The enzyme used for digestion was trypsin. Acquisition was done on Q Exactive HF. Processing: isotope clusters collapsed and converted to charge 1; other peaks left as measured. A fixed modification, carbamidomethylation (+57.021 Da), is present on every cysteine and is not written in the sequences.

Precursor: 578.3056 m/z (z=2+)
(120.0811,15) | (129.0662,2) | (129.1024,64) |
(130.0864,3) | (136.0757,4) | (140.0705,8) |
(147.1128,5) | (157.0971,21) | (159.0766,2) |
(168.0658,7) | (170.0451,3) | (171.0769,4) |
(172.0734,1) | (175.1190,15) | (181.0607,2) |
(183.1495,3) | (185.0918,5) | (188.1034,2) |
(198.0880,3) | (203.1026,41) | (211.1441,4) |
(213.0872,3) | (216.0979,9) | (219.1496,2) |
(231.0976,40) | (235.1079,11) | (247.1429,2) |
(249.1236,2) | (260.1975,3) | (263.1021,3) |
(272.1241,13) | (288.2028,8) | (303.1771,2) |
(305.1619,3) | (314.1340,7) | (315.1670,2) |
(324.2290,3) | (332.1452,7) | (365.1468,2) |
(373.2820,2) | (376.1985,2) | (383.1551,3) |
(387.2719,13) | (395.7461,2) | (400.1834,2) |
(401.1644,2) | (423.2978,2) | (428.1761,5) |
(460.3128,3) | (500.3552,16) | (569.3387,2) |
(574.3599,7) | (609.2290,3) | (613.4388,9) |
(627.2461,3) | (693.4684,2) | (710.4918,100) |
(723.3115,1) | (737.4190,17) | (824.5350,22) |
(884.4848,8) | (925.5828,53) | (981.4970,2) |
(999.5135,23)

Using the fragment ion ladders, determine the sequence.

The neutral mass calculated from the precursor m/z 578.3056 and charge 2+ is 1154.597 Da.

y series | from C-terminus | start H2O + H+ (19.018):
y1 147.1128: +128.0950 = K
y2 260.1975: +113.0847 = L/I
y3 373.2820: +113.0845 = L/I
y4 460.3128: +87.0308 = S
y5 574.3599: +114.0471 = N
y6 737.4190: +163.0591 = Y
y7 884.4848: +147.0658 = F
y8 999.5135: +115.0287 = D
MH+ exceeds the last y ion by 156.09, corresponding to tentatively R, or G + V, order unknown

b series, read from the N-terminus, beginning at a proton (1.007):
b? 157.0971: +156.0898 = tentatively R, or G + V, order unknown
b? 272.1241: +115.0270 = D

That gives <gap 156.0898>DFYNSLLK; these steps do not settle the rest. Read L as L or I.

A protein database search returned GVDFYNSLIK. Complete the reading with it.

GV weighs 156.090, for the gap of 156.0898.
Whole peptide: calculated 1154.597 Da, measured 1154.597.

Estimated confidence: 0.99
Assignments: {"147.11": "y1+", "260.20": "y2+", "373.28": "y3+", "460.31": "y4+", "574.36": "y5+", "737.42": "y6+", "884.48": "y7+", "999.51": "y8+", "157.10": "b2+", "272.12": "b3+", "130.09": "y1-NH3+", "981.50": "y8-H2O+", "129.10": "a2+", "315.17": "NSL internal", "365.15": "YNS internal", "120.08": "imm. F", "136.08": "imm. Y"}